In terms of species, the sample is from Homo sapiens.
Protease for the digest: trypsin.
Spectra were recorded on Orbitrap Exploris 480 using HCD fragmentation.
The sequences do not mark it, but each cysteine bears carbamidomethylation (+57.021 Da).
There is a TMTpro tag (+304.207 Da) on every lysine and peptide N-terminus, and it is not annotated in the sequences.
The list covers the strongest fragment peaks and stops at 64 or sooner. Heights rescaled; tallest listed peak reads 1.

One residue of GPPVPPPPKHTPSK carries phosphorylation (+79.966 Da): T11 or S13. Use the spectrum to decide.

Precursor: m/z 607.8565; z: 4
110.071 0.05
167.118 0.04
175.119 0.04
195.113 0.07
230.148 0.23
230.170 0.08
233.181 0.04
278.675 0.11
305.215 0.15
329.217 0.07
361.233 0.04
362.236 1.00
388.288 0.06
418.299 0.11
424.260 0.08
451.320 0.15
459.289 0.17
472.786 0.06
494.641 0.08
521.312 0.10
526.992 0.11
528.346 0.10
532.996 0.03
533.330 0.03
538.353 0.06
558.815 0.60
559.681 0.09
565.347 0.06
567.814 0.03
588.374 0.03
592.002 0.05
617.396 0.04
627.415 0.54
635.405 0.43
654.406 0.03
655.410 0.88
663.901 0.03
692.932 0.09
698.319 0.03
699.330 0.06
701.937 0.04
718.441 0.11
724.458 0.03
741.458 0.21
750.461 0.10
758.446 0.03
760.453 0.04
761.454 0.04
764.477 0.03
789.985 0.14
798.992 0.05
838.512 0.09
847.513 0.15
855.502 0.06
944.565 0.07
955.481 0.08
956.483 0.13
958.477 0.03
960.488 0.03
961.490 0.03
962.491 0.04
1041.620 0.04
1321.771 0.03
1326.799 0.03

The peptide is GPPVPPPPKHT(ph)PSK; the site is T11. There is a fit between y2 at 538.353 and y3 at 635.405 and T11, and none between y2 at 538.353 and y3 at 635.405 and S13.

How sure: very high, 99%
Ions assigned: {"b1": 362.236, "b4": 655.410, "a4": 627.415, "y3": 635.405, "y8-98^2+": 741.458, "b2": 459.289, "y1": 451.320, "whole tag": 305.215, "y9-98^2+": 789.985, "y4-98": 718.441, "a3": 528.346, "y7-98^2+": 692.932, "y10-98^2+": 838.512, "int(PP)": 195.113, "y5-98": 855.502, "y2": 538.353, "y10^3+": 592.002, "imm(H)": 110.071, "int(PP-28)": 167.118, "y3-18": 617.396, "int(PPKH)": 764.477}